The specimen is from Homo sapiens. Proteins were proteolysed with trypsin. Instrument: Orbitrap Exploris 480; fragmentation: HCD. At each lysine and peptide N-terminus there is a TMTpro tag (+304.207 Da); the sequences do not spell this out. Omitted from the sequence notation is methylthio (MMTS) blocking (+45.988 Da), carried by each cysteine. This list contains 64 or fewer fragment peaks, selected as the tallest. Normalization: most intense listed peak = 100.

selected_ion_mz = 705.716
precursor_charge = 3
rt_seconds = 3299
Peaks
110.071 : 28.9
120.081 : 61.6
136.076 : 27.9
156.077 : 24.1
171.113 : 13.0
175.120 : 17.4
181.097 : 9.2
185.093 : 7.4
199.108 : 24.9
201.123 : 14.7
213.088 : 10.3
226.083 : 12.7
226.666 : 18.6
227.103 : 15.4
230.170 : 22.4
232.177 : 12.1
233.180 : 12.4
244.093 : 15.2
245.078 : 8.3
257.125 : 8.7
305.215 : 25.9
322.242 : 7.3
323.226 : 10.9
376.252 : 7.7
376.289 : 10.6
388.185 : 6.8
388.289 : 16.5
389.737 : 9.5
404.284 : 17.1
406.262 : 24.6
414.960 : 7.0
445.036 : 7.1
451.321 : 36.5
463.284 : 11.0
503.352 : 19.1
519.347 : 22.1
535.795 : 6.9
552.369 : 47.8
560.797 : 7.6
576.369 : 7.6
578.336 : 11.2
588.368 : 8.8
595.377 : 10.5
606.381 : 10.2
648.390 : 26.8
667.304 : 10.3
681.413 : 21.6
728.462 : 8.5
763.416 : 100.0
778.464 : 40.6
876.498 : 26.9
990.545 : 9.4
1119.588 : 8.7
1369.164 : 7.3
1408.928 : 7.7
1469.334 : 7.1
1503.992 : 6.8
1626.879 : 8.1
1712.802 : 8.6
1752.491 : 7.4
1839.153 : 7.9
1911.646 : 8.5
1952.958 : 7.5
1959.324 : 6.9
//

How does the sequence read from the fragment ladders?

Charge 3+ and m/z 705.716 put the neutral mass of the precursor at 2114.126 Da.

y series, C-terminal end first, starting from the mass of water plus a proton (19.018):
y1 451.321: +432.303 = K(+304.21)
y2 552.369: +101.048 = T
y3 681.413: +129.044 = E
y4 778.464: +97.051 = P
MH+ minus the last y ion: 1336.67 = residues not identified by this step

b series | from N-terminus | start H+ (1.007):
b1 406.262: +405.255 = T with the terminal +304.21
b2 519.347: +113.085 = L/I
b3 648.390: +129.043 = E
b4 763.416: +115.026 = D
b5 876.498: +113.082 = L/I
b6 990.545: +114.047 = N
b7 1119.588: +129.043 = E

Between the cleavages of b 1119.588 and y 778.464, by the precursor mass: 218.09 = perhaps A + F, or A + M(+15.99), or M + S (order unknown)

Sequence with mass gaps: TLEDLNE[218.09]PETK. L stands for leucine or isoleucine, which have the same mass.

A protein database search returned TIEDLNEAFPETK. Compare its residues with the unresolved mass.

- AF: calculated 218.106, observed 218.09
Total: 2114.139 Da calculated, 2114.126 Da from the precursor.

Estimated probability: 99%
Fragment assignments:
| m/z | ion |
|---|---|
| 120.081 | imm(F) |
| 199.108 | int(PE-28) |
| 226.083 | int(NE-18) |
| 227.103 | int(PE) |
| 244.093 | int(NE) |
| 245.078 | int(ED) |
| 305.215 | whole tag |
| 389.737 | y4^2 |
| 406.262 | b1 |
| 451.321 | y1 |
| 519.347 | b2 |
| 552.369 | y2 |
| 648.390 | b3 |
| 681.413 | y3 |
| 763.416 | b4 |
| 778.464 | y4 |
| 876.498 | b5 |
| 990.545 | b6 |
| 1119.588 | b7 |